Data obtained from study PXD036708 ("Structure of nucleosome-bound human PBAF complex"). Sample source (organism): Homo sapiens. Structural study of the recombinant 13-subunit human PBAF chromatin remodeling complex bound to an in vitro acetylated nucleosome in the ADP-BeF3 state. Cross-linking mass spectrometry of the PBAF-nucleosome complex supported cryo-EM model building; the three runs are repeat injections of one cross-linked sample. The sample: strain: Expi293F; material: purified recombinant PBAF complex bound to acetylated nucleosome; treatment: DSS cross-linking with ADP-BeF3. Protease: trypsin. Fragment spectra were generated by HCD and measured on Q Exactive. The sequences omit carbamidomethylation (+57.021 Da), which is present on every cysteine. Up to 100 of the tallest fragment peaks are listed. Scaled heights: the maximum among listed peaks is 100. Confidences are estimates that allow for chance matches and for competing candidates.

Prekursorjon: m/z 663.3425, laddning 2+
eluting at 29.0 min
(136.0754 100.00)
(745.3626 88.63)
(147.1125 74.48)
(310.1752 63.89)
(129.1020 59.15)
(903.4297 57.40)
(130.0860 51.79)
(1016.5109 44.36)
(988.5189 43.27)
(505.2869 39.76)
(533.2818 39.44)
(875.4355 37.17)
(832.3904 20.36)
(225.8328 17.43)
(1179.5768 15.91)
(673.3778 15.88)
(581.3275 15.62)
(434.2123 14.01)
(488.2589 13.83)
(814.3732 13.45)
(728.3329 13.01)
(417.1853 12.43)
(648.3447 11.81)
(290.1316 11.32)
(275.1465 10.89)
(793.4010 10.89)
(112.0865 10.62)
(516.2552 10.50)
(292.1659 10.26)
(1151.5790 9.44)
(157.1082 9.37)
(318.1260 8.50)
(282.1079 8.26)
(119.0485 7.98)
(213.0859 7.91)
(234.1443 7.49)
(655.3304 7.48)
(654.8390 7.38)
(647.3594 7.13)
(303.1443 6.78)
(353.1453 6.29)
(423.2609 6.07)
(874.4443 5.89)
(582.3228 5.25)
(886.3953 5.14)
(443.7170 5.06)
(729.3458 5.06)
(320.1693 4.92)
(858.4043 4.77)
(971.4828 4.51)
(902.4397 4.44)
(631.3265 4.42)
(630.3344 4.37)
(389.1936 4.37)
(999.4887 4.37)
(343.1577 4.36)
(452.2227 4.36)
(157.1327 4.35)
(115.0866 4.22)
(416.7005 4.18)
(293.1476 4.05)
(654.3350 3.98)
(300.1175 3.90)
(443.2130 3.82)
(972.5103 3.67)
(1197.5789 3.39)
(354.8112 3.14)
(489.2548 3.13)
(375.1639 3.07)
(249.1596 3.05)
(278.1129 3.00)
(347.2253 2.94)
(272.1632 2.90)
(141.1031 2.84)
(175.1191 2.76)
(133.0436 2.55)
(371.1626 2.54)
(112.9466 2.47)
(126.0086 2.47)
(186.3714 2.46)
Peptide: RYNVPN(deam)SAIYK (confidence 0.99)
Modified residues: deamidation on N6
Calculated monoisotopic mass: 1324.6776 Da
Mass error: -5.4 ppm
Bond coverage: 9 of 10
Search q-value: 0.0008
Protein: Protein polybromo-1 (PBRM1, Q86U86)
Measured neutral mass: 1324.670 Da
Order not shown by the fragments: R1-Y2
Fragment matches:
  112.0865 imm(R-NH3)
  129.1020 y1-H2O
  130.0860 y1-NH3
  136.0754 imm(Y)
  147.1125 y1
  213.0859 internal-PN(deam)
  278.1129 internal-YN
  282.1079 internal-PN(deam)S-H2O
  292.1659 y2-H2O
  293.1476 y2-NH3
  300.1175 internal-PN(deam)S
  303.1443 b2-NH3
  310.1752 y2
  320.1693 b2
  416.7005 b7^2
  417.1853 b3-NH3
  423.2609 y3
  434.2123 b3
  443.2130 b8-H2O^2
  452.2227 b8^2
  505.2869 a4
  516.2552 b4-NH3
  533.2818 b4
  581.3275 y5
  630.3344 b5
  654.3350 prec-H2O^2
  728.3329 b6-NH3
  745.3626 b6
  793.4010 y7
  814.3732 b7-H2O
  832.3904 b7
  875.4355 a8
  886.3953 b8-NH3
  903.4297 b8
  988.5189 a9
  999.4887 b9-NH3
  1016.5109 b9
  1151.5790 y10-H2O
  1179.5768 b10